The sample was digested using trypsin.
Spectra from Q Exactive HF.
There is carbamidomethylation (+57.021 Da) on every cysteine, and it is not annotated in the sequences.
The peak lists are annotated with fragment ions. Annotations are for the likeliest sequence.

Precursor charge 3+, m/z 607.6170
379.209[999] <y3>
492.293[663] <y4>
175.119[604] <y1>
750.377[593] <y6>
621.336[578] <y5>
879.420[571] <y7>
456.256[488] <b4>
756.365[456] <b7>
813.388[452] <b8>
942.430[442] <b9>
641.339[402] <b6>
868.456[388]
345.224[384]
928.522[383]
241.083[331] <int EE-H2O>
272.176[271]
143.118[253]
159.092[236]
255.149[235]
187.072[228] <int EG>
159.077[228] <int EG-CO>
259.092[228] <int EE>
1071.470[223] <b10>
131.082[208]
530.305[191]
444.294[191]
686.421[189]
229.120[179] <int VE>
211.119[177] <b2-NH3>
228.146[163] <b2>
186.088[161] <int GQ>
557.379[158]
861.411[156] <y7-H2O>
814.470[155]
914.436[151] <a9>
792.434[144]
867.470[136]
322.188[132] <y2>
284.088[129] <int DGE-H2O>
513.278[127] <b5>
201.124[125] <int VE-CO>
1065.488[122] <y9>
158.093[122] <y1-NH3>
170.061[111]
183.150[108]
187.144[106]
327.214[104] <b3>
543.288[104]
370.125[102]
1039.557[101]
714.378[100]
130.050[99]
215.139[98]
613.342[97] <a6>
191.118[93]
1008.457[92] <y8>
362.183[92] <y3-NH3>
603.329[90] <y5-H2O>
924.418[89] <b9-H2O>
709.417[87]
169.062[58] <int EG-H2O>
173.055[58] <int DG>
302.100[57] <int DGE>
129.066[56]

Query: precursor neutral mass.
Result 1819.829 Da; calc: (m/z − 1.00728) × 3.

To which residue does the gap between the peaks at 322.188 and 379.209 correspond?
The gap equals 57.021 and corresponds to glycine (G), which has a residue mass of 57.021.

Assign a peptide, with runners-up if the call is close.
1. ARVEGQDGEEEELGFR (high)

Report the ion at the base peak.
m/z 379.209 represents y3, namely the last 3 residues (GFR), charge 1+.

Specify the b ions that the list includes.
b2, b3, b4, b5, b6, b7, b8, b9 and b10.

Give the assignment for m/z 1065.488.
m/z 1065.488 is labelled y9, which refers to the last 9 residues (GEEEELGFR), charge 1+.